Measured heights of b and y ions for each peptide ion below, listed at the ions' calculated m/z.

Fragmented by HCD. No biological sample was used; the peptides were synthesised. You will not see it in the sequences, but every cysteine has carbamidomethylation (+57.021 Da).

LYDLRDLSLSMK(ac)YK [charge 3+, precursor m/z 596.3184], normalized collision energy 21
    277.155[10%] = b(2)+
    310.176[1%] = y(2)+
    349.681[4%] = y(5)++
    392.182[3%] = b(3)+
    406.223[6%] = y(6)++
    445.243[3%] = b(7)++
    480.282[4%] = y(3)+
    488.759[5%] = b(8)++
    545.301[4%] = b(9)++
    588.817[4%] = b(10)++
    611.322[8%] = y(4)+
    641.845[3%] = y(10)++
    698.354[33%] = y(5)+
    755.900[100%] = y(12)++
    776.394[3%] = b(6)+
    811.438[8%] = y(6)+
    837.432[37%] = y(13)++
    889.478[3%] = b(7)+
    898.470[7%] = y(7)+
    976.510[11%] = b(8)+
    1089.594[3%] = b(9)+

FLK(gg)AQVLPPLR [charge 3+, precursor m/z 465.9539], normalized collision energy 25
    175.119[2%] = y(1)+
    241.658[14%] = y(4)++
    261.160[2%] = b(2)+
    298.200[2%] = y(5)++
    351.700[3%] = b(5)++
    385.256[7%] = y(3)+
    401.235[6%] = b(6)++
    457.777[1%] = b(7)++
    482.309[100%] = y(4)+
    503.298[2%] = b(3)+
    568.351[1%] = y(9)++
    595.393[9%] = y(5)+
    694.461[3%] = y(6)+
    702.393[9%] = b(5)+
    801.462[23%] = b(6)+
    914.546[2%] = b(7)+

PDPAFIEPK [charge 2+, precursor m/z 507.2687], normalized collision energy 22
    213.087[66%] = b(2)+
    244.166[12%] = y(2)+
    310.140[1%] = b(3)+
    373.208[4%] = y(3)+
    381.177[3%] = b(4)+
    401.229[81%] = y(7)++
    458.742[5%] = y(8)++
    486.292[3%] = y(4)+
    528.245[3%] = b(5)+
    633.361[7%] = y(5)+
    641.329[3%] = b(6)+
    704.398[4%] = y(6)+
    770.372[6%] = b(7)+
    801.451[100%] = y(7)+
    916.477[12%] = y(8)+

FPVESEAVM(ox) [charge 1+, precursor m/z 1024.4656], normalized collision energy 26
    166.053[7%] = y(1)+
    245.128[6%] = b(2)+
    265.122[11%] = y(2)+
    336.159[8%] = y(3)+
    344.197[8%] = b(3)+
    465.201[5%] = y(4)+
    473.239[27%] = b(4)+
    552.233[12%] = y(5)+
    560.271[16%] = b(5)+
    681.276[10%] = y(6)+
    689.314[45%] = b(6)+
    760.351[85%] = b(7)+
    780.344[2%] = y(7)+
    859.420[100%] = b(8)+
    877.397[9%] = y(8)+

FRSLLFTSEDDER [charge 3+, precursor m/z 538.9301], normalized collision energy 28
    175.119[16%] = y(1)+
    267.611[2%] = y(4)++
    304.162[25%] = y(2)+
    309.192[3%] = b(5)++
    375.649[13%] = y(6)++
    382.726[4%] = b(6)++
    391.209[2%] = b(3)+
    419.188[15%] = y(3)+
    426.173[9%] = y(7)++
    433.250[10%] = b(7)++
    499.707[2%] = y(8)++
    504.293[24%] = b(4)+
    534.215[67%] = y(4)+
    617.377[93%] = b(5)+
    663.258[59%] = y(5)+
    750.290[100%] = y(6)+
    764.445[69%] = b(6)+
    851.338[45%] = y(7)+
    865.493[16%] = b(7)+
    952.525[5%] = b(8)+
    998.406[7%] = y(8)+